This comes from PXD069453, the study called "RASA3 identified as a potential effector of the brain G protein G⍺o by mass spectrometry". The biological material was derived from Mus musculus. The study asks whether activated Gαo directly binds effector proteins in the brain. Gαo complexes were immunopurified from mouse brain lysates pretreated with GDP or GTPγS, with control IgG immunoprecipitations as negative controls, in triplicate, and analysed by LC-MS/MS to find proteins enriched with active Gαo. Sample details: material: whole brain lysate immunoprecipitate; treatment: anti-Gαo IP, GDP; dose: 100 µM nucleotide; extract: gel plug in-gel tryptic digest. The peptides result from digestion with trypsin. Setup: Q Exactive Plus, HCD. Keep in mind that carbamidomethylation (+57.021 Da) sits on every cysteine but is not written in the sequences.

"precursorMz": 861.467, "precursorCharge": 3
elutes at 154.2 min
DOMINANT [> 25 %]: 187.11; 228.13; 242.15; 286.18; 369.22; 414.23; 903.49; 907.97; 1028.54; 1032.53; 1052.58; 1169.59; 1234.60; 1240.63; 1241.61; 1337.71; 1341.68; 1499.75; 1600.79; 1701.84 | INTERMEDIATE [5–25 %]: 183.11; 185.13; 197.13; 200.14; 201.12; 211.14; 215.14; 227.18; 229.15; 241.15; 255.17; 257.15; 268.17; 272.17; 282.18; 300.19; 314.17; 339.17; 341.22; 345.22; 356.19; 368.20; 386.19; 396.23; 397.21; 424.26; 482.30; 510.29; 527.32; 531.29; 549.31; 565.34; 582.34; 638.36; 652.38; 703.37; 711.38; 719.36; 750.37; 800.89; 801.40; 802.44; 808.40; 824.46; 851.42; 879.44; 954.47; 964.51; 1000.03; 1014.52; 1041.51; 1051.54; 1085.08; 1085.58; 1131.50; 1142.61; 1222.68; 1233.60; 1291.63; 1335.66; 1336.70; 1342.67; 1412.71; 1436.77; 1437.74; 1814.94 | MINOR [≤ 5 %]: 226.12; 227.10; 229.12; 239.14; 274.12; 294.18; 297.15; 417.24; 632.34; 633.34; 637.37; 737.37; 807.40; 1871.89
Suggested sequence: SVLNLGALLTTSATAHETVATGEGLR, confident, 99%
Modifications: none
Molecular formula: C110H188N32O39
Theoretical neutral mass: 2581.3711 Da
Intensity explained: 59%
Cleavages seen: 21 of 25
Source protein: Tripartite motif-containing protein 3 (Trim3, Q9R1R2)
Location: 308-333
Residues whose order the peaks leave open: S1-V2, G22-E23, G24-R26
Peaks accounted for:
ion	m/z
y3	345.22
y5	531.29
y6	632.34
y7	703.37
y8	802.44
y9	903.49
y10	1032.53
y11	1169.59
y12	1240.63
y13	1341.68
y14	1412.71
y15	1499.75
y15^2+	750.37
y16	1600.79
y16^2+	800.89
y17	1701.84
y17^2+	851.42
y18	1814.94
y18^2+	907.97
y19^2+	964.51
y20^2+	1000.03
y21^2+	1028.54
y22^2+	1085.08
b2	187.11
b3	300.19
b4	414.23
b5	527.32
y10-18	1014.52
b3-18	282.18
b4-18	396.23
b4-17	397.21
b5-17	510.29
b7-18	637.37
b7-17	638.36
internal TV-18	183.11
internal AL	185.13
internal LT-18	197.13
internal LN-28	200.14
internal TV	201.12
internal LT	215.14
internal LL	227.18
internal LN	228.13
internal LGA	242.15
internal LNL	341.22
internal NLGA	356.19
y22^2+ iso1	1085.58